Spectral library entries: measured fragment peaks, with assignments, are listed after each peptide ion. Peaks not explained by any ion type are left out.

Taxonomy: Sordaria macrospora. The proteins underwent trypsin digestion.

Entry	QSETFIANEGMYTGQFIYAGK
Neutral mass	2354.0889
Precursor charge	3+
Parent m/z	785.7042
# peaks
186.087=173 int. AN
186.124=68 y(2)-H2O
204.134=378 y(2)
216.097=110 b(2)
226.082=56 int. NE-H2O
233.164=67 int. FI-CO
237.122=88 int. YT-CO
244.092=157 int. NE
249.123=53 int. TF
261.159=99 int. FI
265.118=119 int. YT
275.171=357 y(3)
287.135=75 int. TGQ
301.113=130 int. NEG
315.129=51 int. ANE
333.154=80 int. GQF
345.139=51 b(3)
372.148=45 int. ANEG
428.177=66 b(4)-H2O
429.163=157 b(4)-NH3
434.203=74 int. TGQF
438.235=779 y(4)
551.318=267 y(5)
575.242=152 b(5)-H2O
576.234=128 b(5)-NH3
593.258=131 b(5)
688.329=277 b(6)-H2O
689.323=117 b(6)-NH3
698.388=331 y(6)
706.341=188 b(6)
759.353=134 b(7)-H2O
777.373=89 b(7)
826.438=116 y(7)
874.396=41 b(8)-NH3
883.464=999 y(8)
891.406=50 b(8)
984.517=900 y(9)
1002.437=50 b(9)-H2O
1059.466=132 b(10)-H2O
1077.477=246 b(10)
1129.549=118 y(10)-H2O
1147.574=615 y(10)
1190.507=114 b(11)-H2O
1208.517=48 b(11)
1278.604=79 y(11)
1335.626=112 y(12)
1336.639=171 y(12) M+1
//
P(correct): 0.99

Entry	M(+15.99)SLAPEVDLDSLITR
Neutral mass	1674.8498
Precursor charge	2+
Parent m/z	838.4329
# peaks
171.076=19 b(2)-CH4SO
175.119=20 y(1)
199.108=18 int. PE-CO
201.124=19 int. SL
207.079=35 a(2)
217.064=16 b(2)-H2O
227.102=60 int. PE
235.074=384 b(2)
272.160=42 int. SLA
276.168=15 y(2)
284.160=49 b(3)-CH4SO
320.163=122 a(3)
326.173=16 int. PEV
330.147=69 b(3)-H2O
348.158=498 b(3)
389.251=14 y(3)
391.202=16 a(4)
401.185=32 b(4)-H2O
419.195=122 b(4)
589.367=142 y(5)
629.340=35 y(11)++
704.394=37 y(6)
817.481=127 y(7)
932.504=119 y(8)
1031.576=99 y(9)
1160.611=37 y(10)
1240.650=41 y(11)-NH3
1257.664=743 y(11)
1258.667=999 y(11) M+1
1328.715=77 y(12)
//
P(correct): 0.99

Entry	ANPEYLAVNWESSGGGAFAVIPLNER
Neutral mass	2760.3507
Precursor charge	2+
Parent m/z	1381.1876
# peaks
227.102=54 int. PE
304.161=26 y(2)
390.165=105 int. PEY
395.156=11 b(4)-NH3
412.181=21 b(4)
418.204=28 y(3)
503.250=37 int. PEYL
531.291=12 y(4)
558.216=31 b(5)-NH3
574.287=55 int. PEYLA
575.239=39 b(5)
611.315=43 y(5)-NH3
628.341=999 y(5)
671.303=56 b(6)-NH3
673.357=50 int. PEYLAV
688.330=79 b(6)
741.425=264 y(6)
759.367=97 b(7)
840.496=56 y(7)
841.398=14 b(8)-NH3
858.435=69 b(8)
911.532=110 y(8)
972.469=15 b(9)
1058.599=90 y(9)
1129.642=12 y(10)
1158.550=34 b(10)
1186.662=52 y(11)
1243.678=30 y(12)
1300.703=73 y(13)
1387.728=75 y(14)
1474.762=175 y(15)
1603.808=122 y(16)
1789.909=49 y(17)
1886.879=41 y(18)-NH3
1903.926=206 y(18)
1904.867=34 b(19)-NH3
2002.988=93 y(19)
2074.026=116 y(20)
2187.099=32 y(21)
//
P(correct): 0.99

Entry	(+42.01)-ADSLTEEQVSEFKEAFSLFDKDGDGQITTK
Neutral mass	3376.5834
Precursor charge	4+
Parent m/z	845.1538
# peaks
248.160=113 y(2)
258.109=96 int. EQ
288.119=248 a(3)
298.104=887 b(3)-H2O
316.114=432 b(3)
349.208=182 y(3)
357.177=33 int. EQV
360.140=74 int. TEE
369.138=64 int. EEQ-H2O
387.151=40 int. EEQ
401.201=36 y(8)-H2O++
411.188=349 b(4)-H2O
429.198=106 b(4)
462.292=39 y(4)
488.197=124 int. TEEQ
512.236=126 b(5)-H2O
530.245=126 b(5)
641.277=43 b(6)-H2O
647.374=250 y(6)
762.391=31 y(7)
762.880=40 y(14)++
819.421=286 y(8)
907.101=43 y(24)+++
934.448=387 y(9)
1062.547=290 y(10)
1074.030=65 y(19)++
1173.563=51 y(21)-NH3++
1177.564=284 y(11)
1231.599=78 y(22)++
1324.644=169 y(12)
1524.729=44 y(14)
1525.743=54 y(14) M+1
1671.793=24 y(15)
1742.843=63 y(16)
2363.128=64 y(21)
2848.339=344 y(25)
2949.392=999 y(26)
//
P(correct): 0.99